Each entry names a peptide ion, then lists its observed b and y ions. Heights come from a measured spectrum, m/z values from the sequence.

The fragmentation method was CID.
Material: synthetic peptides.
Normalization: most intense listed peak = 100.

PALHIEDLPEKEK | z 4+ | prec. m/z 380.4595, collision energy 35
372.219|100.00 = y6++
458.242|56.93 = b12+++
474.593|56.15 = y12+++
388.701|55.57 = b7++
533.293|51.51 = y4
367.533|45.75 = y9+++
419.240|44.68 = b4
445.243|35.23 = b8++
494.253|33.35 = y8++
315.676|29.08 = y5++
630.346|27.69 = y5
450.914|25.29 = y11+++
331.187|20.31 = b6++
429.732|16.65 = y7++
147.113|15.56 = y1
550.795|14.54 = y9++
413.219|13.45 = y10+++
210.124|13.07 = b4++
404.250|10.91 = y3
267.150|10.77 = y4++
776.394|10.63 = b7
619.325|8.81 = y10++
266.666|8.25 = b5++
532.324|7.71 = b5
889.478|7.71 = b8
493.769|7.48 = b9++
558.290|7.23 = b10++
169.097|7.06 = b2
276.155|6.45 = y2
622.338|6.35 = b11++
282.181|4.52 = b3
415.228|4.14 = b11+++
661.367|3.34 = b6
202.629|2.85 = y3++
178.436|2.50 = y4+++
858.457|1.98 = y7
248.481|1.95 = y6+++
743.430|1.75 = y6
286.824|0.83 = y7+++
987.499|0.36 = y8
1115.573|0.28 = b10
135.422|0.22 = y3+++
711.385|0.12 = y12++

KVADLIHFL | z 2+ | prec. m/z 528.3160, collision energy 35
462.769|100.00 = b8++
389.235|82.42 = b7++
777.462|66.31 = b7
828.461|50.68 = y7
927.530|40.50 = y8
416.229|36.57 = y3
279.170|35.60 = y2
640.403|30.64 = b6
414.235|21.48 = b4
642.397|20.67 = y5
757.424|9.84 = y6
228.171|4.22 = b2
299.208|2.28 = b3
924.530|1.99 = b8
379.216|1.12 = y6++
264.163|0.37 = b5++
265.160|0.29 = y4++

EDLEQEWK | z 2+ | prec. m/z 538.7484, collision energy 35
590.293|100.00 = y4
462.235|56.64 = y3
333.192|46.58 = y2
719.336|45.70 = y5
832.420|12.87 = y6
930.384|4.85 = b7
744.305|4.80 = b6
245.077|4.71 = b2
487.203|3.92 = b4
358.161|2.92 = b3
615.262|1.90 = b5
360.172|1.62 = y5++
474.227|1.15 = y7++
947.447|1.03 = y7
295.650|1.03 = y4++

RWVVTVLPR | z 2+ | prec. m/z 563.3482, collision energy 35
969.588|100.00 = y8
854.525|96.63 = b7
541.325|74.51 = b4
783.509|36.40 = y7
741.441|34.08 = b6
684.440|25.59 = y6
951.577|20.76 = b8
585.372|16.09 = y5
427.766|15.45 = b7++
272.172|15.25 = y2
484.324|14.87 = y4
385.256|12.07 = y3
175.119|10.67 = y1
642.372|10.54 = b5
485.298|7.93 = y8++
442.256|6.93 = b3
476.292|6.63 = b8++
343.188|4.21 = b2
321.690|3.53 = b5++
371.224|2.84 = b6++
242.666|2.18 = y4++
271.166|1.78 = b4++
342.724|1.46 = y6++
392.258|1.18 = y7++
293.190|0.74 = y5++

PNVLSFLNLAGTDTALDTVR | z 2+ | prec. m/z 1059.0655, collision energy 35
1048.527|100.00 = y10
1119.564|91.16 = y11
1346.691|56.54 = y13
1232.648|39.23 = y12
998.567|33.96 = b9
1459.775|27.34 = y14
890.458|24.32 = y8
991.505|21.89 = y9
775.431|21.84 = y7
1693.875|21.30 = y16
1606.844|15.86 = y15
490.262|15.32 = y4
885.483|15.23 = b8
1342.700|14.26 = b13
771.440|13.70 = b7
1069.604|12.08 = b10
674.383|11.52 = y6
603.346|10.30 = y5
953.518|9.49 = y18++
658.356|9.35 = b6
424.255|9.11 = b4
1227.673|9.06 = b12
1742.896|8.71 = b17
847.441|8.18 = y16++
375.235|7.47 = y3
1943.012|7.15 = b19
1627.869|6.30 = b16
1010.539|6.11 = y19++
903.983|5.55 = y17++
1443.748|5.44 = b14
1126.625|5.28 = b11
311.171|5.27 = b3
730.391|4.99 = y14++
511.287|4.93 = b5
1806.960|4.64 = y17
1514.785|3.80 = b15
1906.028|2.19 = y18
1843.944|0.98 = b18
524.767|0.95 = y10++
560.286|0.94 = y11++

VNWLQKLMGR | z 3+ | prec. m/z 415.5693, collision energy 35
516.295|100.00 = y8++
573.316|49.15 = y9++
363.181|21.41 = y3
214.119|15.01 = b2
400.198|10.78 = b3
302.684|9.88 = y5++
423.255|9.38 = y7++
366.713|8.67 = y6++
232.140|8.17 = y2
476.265|6.36 = y4
385.221|3.09 = b6++
441.763|3.03 = b7++
513.282|2.71 = b4
238.636|2.63 = y4++
641.341|2.35 = b5
604.360|2.27 = y5
175.119|2.08 = y1
769.436|1.69 = b6
732.419|0.68 = y6
182.094|0.63 = y3++
507.284|0.50 = b8++
882.520|0.43 = b7
845.503|0.14 = y7